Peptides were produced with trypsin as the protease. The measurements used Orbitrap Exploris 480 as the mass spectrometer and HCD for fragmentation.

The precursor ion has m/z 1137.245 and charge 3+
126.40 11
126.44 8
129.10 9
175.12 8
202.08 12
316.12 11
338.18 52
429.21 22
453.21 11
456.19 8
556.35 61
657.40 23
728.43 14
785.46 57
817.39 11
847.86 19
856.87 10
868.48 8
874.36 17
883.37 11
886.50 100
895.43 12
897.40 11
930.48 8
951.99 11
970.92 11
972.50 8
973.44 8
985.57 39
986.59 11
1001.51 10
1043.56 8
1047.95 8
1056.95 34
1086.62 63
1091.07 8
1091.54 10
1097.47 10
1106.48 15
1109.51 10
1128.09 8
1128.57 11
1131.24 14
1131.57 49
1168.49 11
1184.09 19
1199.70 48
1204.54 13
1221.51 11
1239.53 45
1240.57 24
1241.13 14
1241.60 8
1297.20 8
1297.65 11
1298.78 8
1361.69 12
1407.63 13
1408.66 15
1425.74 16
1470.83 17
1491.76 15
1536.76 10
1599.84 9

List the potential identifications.
NSNLMKEILGEHTHANIVGNKLIEWDDYR (confidence 99%)

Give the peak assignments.
338.18 [y2], 1131.57 [parent-17^3], 429.21 [b4], 1184.09 [y20^2], 1425.74 [y24^2], 1131.24 [parent-18^3], 1361.69 [y23^2], 895.43 [b16^2], 202.08 [b2], 316.12 [b3], 817.39 [b7], 951.99 [b17^2], 453.21 [y3], 883.37 [y6], 1536.76 [b27^2], 1001.51 [b18^2], 1109.51 [y8], 930.48 [b8], 175.12 [y1], 1043.56 [b9]

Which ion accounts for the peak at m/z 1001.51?
m/z: 1001.51 | Ion: b18^2 | Description: the first 18 residues (NSNLMKEILGEHTHANIV), charge 2+

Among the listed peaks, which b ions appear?
b2, b3, b4, b7, b8, b9, b16, b17, b18 and b27.